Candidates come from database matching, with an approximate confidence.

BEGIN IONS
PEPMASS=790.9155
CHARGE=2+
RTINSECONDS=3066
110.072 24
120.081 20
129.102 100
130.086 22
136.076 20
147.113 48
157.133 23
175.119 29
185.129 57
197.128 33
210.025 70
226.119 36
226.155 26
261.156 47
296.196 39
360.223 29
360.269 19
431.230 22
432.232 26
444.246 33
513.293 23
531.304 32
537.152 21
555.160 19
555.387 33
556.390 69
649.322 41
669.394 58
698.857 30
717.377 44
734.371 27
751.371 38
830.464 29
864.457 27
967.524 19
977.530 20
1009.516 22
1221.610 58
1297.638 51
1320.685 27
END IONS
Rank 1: LAVSENHILEDVNK 0.99
Monoisotopic mass: 1579.8206 Da | Precursor error: -2.6 ppm | Share of listed intensity explained: 53% | Taxon: Homo sapiens | Order taken from the database: S4-N6, L9-D11
Ions assigned: 110.072 = Imm-H | 129.102 = y1-18 | 130.086 = y1-17 | 147.113 = y1 | 157.133 = a2 | 185.129 = b2 | 261.156 = y2 | 360.223 = y3 | 649.322 = y11(2+) | 698.857 = y12(2+) | 717.377 = y6 | 734.371 = y13(2+) | 751.371 = b7 | 830.464 = y7 | 864.457 = b8 | 967.524 = y8 | 1221.610 = b11 | 1297.638 = y11 | 1320.685 = b12

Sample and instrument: Sample from Homo sapiens. Sample details: material: lung tissue; clinical group: lung adenocarcinoma tumor; method: nanoLC-MS/MS, Q Exactive Plus, data-dependent, label-free. The fragmentation method was HCD.